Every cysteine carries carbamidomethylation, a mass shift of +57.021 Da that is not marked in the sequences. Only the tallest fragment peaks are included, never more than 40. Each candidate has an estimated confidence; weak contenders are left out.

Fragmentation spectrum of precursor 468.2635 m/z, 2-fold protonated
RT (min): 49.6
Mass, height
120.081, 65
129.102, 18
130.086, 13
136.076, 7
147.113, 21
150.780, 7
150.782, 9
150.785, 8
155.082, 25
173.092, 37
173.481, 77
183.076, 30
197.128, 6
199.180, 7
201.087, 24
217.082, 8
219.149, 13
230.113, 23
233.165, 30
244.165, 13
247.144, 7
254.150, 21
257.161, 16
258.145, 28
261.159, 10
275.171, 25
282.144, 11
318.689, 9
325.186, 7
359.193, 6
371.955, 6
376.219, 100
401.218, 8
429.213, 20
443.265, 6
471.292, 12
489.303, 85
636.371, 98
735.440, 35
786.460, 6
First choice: EAVFITQK (confidence 99%)
Mods: none; Elemental formula: C43H70N10O13; Theoretical neutral mass: 934.5124 Da; Mass error: +0.1 ppm; Backbone bonds with an ion: 6 of 7; From protein: Dihydroorotase, mitochondrial (CHLRE_11g467550v5, A0A2K3D822); Residues: 196-203; Organism: Chlamydomonas reinhardtii; Measured neutral mass: 934.512 Da
Fragment matches:
y1+ 147.113
y2+ 275.171
y3+ 376.219
y4+ 489.303
y5+ 636.371
y5++ 318.689
y6+ 735.440
b2+ 201.087
y1-H2O+ 129.102
y1-NH3+ 130.086
y2-H2O+ 257.161
y2-NH3+ 258.145
y3-NH3+ 359.193
y4-H2O+ 471.292
b2-H2O+ 183.076
b3-H2O+ 282.144
b4-H2O+ 429.213
a2+ 173.092
internal-VF-CO 219.149
internal-TQ 230.113
internal-FI-CO 233.165
internal-VF 247.144
internal-FI 261.159
Imm-F 120.081

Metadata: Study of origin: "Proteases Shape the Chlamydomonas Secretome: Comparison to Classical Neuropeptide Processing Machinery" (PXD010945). The sample derives from Chlamydomonas reinhardtii. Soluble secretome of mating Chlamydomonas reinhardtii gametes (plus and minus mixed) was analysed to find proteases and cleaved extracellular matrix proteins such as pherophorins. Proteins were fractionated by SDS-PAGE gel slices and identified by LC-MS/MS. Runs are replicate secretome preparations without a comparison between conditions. Conditions of this sample: material: soluble secretome of mating gametes; extract: SDS-PAGE gel slice, tryptic digest. The protein sample was treated with trypsin for digestion. For these measurements the instrument was Orbitrap Fusion and fragmentation was done by HCD.